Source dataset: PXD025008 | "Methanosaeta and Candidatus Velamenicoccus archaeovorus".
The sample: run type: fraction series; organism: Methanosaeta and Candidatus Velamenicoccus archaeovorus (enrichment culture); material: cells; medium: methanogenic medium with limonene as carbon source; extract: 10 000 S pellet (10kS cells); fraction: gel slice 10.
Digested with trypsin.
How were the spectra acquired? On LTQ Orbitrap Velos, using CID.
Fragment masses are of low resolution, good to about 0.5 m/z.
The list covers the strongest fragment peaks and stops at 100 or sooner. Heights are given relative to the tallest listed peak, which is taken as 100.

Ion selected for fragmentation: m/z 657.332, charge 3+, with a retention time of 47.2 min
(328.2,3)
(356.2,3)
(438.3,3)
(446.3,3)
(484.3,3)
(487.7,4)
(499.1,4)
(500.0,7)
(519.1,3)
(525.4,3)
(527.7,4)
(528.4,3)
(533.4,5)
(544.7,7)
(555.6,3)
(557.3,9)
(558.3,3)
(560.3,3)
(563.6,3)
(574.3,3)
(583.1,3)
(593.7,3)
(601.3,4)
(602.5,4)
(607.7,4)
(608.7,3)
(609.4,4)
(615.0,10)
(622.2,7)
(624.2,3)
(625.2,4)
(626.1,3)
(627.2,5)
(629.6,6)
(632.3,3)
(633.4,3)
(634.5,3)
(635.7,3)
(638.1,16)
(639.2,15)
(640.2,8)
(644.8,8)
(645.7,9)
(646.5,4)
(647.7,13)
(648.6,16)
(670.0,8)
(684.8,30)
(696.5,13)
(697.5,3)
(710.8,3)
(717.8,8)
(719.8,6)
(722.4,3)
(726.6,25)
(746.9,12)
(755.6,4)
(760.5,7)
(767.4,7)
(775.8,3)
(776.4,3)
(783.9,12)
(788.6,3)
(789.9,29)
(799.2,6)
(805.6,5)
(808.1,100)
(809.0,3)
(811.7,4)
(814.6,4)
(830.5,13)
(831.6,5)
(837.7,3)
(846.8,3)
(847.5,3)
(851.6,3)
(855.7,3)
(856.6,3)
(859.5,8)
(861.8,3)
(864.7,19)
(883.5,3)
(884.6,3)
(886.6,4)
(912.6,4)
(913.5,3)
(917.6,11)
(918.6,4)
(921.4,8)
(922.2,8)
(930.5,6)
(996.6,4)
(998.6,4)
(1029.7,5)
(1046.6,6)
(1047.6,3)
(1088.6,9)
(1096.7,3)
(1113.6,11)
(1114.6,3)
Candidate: GANIYLRGENDAYLAAMK, secure
Modifications: none; Chemical formula: C86H136N24O27S; Intensity explained: 33%; Backbone bonds with an ion: 11 of 17; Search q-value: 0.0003; Observed mass: 1968.974 Da; Residues the ladder does not order: G1-A2, G8-E9, L14-K18
Explained peaks: 356.2: b4, 533.4: y5, 615.0: y16 3+, 632.3: b6, 638.1: b12 2+, 670.0: y12 2+, 696.5: y6, 697.5: y6 M+1, 726.6: y13 2+, 767.4: y7, 788.6: b7, 808.1: y14 2+, 864.7: y15 2+, 921.4: y16 2+, 996.6: y9, 1088.6: b10